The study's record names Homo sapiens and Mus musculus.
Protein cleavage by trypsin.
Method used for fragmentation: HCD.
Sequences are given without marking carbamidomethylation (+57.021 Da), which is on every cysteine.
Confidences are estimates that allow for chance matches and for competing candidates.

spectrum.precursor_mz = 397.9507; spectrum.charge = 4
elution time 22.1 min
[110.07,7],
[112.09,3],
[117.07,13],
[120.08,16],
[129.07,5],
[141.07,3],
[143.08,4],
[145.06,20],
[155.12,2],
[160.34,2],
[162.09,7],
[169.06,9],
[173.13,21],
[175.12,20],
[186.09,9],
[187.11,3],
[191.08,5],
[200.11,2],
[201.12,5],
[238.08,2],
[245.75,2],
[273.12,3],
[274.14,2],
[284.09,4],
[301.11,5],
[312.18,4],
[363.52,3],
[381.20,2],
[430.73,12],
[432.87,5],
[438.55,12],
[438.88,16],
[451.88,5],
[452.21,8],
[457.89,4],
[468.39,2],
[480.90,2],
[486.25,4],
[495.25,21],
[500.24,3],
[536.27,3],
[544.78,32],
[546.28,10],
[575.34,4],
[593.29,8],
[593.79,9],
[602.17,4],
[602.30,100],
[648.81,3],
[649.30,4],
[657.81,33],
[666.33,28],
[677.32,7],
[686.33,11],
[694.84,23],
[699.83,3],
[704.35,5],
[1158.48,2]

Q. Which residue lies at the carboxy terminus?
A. Arginine (R).

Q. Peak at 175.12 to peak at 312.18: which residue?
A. Gap: 137.06 | Match: histidine (H) | Residue mass: 137.06

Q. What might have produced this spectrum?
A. LSGQDVERGTFSHR
Assignment confidence: 99%
Other contenders: none

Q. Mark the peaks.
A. 602.30 -> y10++, 657.81 -> y11-NH3++, 544.78 -> y9++, 666.33 -> y11++, 694.84 -> y12++, 173.13 -> a2, 495.25 -> y8++, 175.12 -> y1, 145.06 -> internal SG, 120.08 -> immonium F, 117.07 -> internal SG-CO, 430.73 -> y7++, 546.28 -> y4, 186.09 -> internal GQ, 593.79 -> y10-NH3++, 593.29 -> y10-H2O++, 110.07 -> immonium H, 704.35 -> y6, 201.12 -> b2, 301.11 -> internal GQD, 312.18 -> y2, 500.24 -> internal DVER, 112.09 -> immonium R-NH3, 273.12 -> internal SGQ, 363.52 -> y9+++, 536.27 -> y9-NH3++, 381.20 -> y3-H2O, 200.11 -> y3++

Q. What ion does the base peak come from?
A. m/z 602.30 is labelled y10++, which refers to the last 10 residues (DVERGTFSHR), charge 2+.

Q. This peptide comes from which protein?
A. 2-oxoglutarate dehydrogenase-like, mitochondrial (OGDHL, Q9ULD0, Homo sapiens), residues 660 to 673; it is shared, with other genes numbering 3.

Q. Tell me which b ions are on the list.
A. b2.

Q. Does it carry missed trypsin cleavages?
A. 1, namely after R8.